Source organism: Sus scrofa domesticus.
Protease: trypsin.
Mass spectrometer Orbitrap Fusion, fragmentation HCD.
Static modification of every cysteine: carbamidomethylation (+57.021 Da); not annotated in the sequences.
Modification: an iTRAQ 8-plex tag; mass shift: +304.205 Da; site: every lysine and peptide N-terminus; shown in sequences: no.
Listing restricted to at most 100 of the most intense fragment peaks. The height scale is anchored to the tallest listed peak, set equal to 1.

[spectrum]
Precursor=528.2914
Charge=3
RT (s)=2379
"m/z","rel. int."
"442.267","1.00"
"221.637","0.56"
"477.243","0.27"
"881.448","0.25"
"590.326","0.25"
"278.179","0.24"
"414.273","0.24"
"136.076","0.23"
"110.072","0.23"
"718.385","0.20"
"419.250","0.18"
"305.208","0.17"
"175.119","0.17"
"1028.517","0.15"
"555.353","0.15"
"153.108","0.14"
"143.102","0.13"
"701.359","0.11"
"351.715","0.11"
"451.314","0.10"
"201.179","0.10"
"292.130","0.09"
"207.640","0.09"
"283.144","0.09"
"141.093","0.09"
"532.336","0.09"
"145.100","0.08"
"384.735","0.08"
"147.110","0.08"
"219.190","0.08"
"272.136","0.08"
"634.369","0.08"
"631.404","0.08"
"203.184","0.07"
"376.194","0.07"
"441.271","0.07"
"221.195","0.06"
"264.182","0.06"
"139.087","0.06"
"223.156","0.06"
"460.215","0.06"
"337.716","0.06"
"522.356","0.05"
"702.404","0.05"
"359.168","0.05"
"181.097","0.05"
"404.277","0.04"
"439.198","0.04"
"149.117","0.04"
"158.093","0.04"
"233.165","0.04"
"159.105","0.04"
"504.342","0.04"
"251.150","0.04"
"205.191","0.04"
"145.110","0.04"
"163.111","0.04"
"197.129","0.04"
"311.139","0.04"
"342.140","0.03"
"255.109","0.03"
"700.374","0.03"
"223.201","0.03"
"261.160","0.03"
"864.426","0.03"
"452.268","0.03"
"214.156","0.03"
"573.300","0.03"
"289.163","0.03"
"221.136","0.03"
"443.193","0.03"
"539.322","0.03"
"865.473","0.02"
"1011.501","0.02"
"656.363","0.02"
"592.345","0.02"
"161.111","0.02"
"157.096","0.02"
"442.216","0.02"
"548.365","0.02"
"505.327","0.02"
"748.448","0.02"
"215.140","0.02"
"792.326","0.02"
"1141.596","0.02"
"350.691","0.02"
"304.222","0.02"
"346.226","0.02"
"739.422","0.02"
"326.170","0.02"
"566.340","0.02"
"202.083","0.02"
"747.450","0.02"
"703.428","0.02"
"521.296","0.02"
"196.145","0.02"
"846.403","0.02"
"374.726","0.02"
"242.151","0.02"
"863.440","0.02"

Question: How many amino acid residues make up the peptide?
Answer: 10 residues in total.

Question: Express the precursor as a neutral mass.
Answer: First m/z − 1.00728, then × 3: 1581.852 Da.

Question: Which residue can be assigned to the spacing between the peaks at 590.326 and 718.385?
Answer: It works out to 128.059, which fits glutamine (Q) (residue mass 128.059).

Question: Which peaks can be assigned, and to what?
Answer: y1 +R = 175.119, y2 +N = 289.163, y3 +S = 376.194, y4 +T = 477.243, y5 +I = 590.326, y6 +Q = 718.385, y7 +Y = 881.448, y8 +F = 1028.517, y9 +I = 1141.596, b1 +H = 442.267, b1++ = 221.637, b2 +I = 555.353, b2++ = 278.179, b3++ +F = 351.715, y1-NH3 = 158.093, y2-NH3 = 272.136, y3-NH3 = 359.168, y4-NH3 = 460.215, y5-NH3 = 573.300, y6-H2O = 700.374, y6-NH3 = 701.359, y6-H2O++ = 350.691, y7-H2O = 863.440, y7-NH3 = 864.426, y8-NH3 = 1011.501, a1 = 414.273, int IT-H2O = 197.129, int SN = 202.083, int QI-CO = 214.156, int IT = 215.140, int IF-CO = 233.165, int QI = 242.151, int IF = 261.160, int FY-CO = 283.144, int YQ = 292.130, int FY = 311.139, int FYQ = 439.198, immonium H = 110.072, immonium Y = 136.076

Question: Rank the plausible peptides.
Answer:
  HIFYQITSNR 99%

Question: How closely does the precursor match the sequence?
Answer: We calculate m/z 528.2930, so the error is -2.9 ppm.

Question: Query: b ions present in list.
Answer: b1, b2 and b3.

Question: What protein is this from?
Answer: Myosin-2 (MYH2, Q9TV63), residues 287 to 296; it is shared, with other genes numbering 2.